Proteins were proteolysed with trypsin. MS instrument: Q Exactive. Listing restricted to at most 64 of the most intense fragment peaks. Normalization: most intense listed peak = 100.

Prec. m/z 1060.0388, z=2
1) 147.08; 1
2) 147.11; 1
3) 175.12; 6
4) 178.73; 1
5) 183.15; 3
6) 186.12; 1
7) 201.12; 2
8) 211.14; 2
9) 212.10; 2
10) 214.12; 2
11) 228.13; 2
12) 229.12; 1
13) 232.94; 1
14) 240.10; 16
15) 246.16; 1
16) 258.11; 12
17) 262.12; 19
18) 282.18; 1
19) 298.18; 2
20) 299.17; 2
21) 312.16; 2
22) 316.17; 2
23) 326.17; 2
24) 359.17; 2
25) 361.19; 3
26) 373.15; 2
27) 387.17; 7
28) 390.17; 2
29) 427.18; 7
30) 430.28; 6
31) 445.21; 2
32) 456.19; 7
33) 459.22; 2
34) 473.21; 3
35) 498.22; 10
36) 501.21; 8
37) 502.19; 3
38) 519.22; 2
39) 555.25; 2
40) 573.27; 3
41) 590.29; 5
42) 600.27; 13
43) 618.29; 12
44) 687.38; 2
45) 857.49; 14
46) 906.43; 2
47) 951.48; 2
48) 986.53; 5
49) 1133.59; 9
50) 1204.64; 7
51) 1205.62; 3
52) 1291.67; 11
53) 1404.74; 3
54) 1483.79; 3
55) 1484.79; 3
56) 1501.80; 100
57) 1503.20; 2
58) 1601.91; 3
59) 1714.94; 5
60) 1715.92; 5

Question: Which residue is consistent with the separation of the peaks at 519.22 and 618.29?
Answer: For a gap of 99.07, the match is valine (V), with residue mass 99.07.

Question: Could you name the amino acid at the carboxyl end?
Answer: Arginine, written R.

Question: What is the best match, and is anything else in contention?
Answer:
#1 EQFNVPLSAFEGIQEALAR	90%

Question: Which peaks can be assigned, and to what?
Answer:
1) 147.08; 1 n/a
2) 147.11; 1 n/a
3) 175.12; 6 y1
4) 178.73; 1 n/a
5) 183.15; 3 int(PL-CO)
6) 186.12; 1 int(NV-CO)
7) 201.12; 2 int(LS)
8) 211.14; 2 int(PL)
9) 212.10; 2 n/a
10) 214.12; 2 int(NV)
11) 228.13; 2 n/a
12) 229.12; 1 n/a
13) 232.94; 1 n/a
14) 240.10; 16 b2-H2O
15) 246.16; 1 y2
16) 258.11; 12 b2
17) 262.12; 19 int(FN)
18) 282.18; 1 n/a
19) 298.18; 2 int(PLS)
20) 299.17; 2 int(GIQ)
21) 312.16; 2 n/a
22) 316.17; 2 n/a
23) 326.17; 2 n/a
24) 359.17; 2 n/a
25) 361.19; 3 int(FNV)
26) 373.15; 2 n/a
27) 387.17; 7 b3-H2O
28) 390.17; 2 n/a
29) 427.18; 7 n/a
30) 430.28; 6 y4
31) 445.21; 2 n/a
32) 456.19; 7 n/a
33) 459.22; 2 n/a
34) 473.21; 3 n/a
35) 498.22; 10 n/a
36) 501.21; 8 b4-H2O
37) 502.19; 3 b4-NH3
38) 519.22; 2 b4
39) 555.25; 2 n/a
40) 573.27; 3 n/a
41) 590.29; 5 a5
42) 600.27; 13 b5-H2O
43) 618.29; 12 b5
44) 687.38; 2 y6
45) 857.49; 14 y8
46) 906.43; 2 n/a
47) 951.48; 2 n/a
48) 986.53; 5 y9
49) 1133.59; 9 y10
50) 1204.64; 7 y11
51) 1205.62; 3 n/a
52) 1291.67; 11 y12
53) 1404.74; 3 y13
54) 1483.79; 3 y14-H2O
55) 1484.79; 3 y14-NH3
56) 1501.80; 100 y14
57) 1503.20; 2 n/a
58) 1601.91; 3 n/a
59) 1714.94; 5 n/a
60) 1715.92; 5 n/a

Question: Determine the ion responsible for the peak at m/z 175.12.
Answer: The peak at m/z 175.12 is assigned to y1, which represents the last residue (R), charge 1+.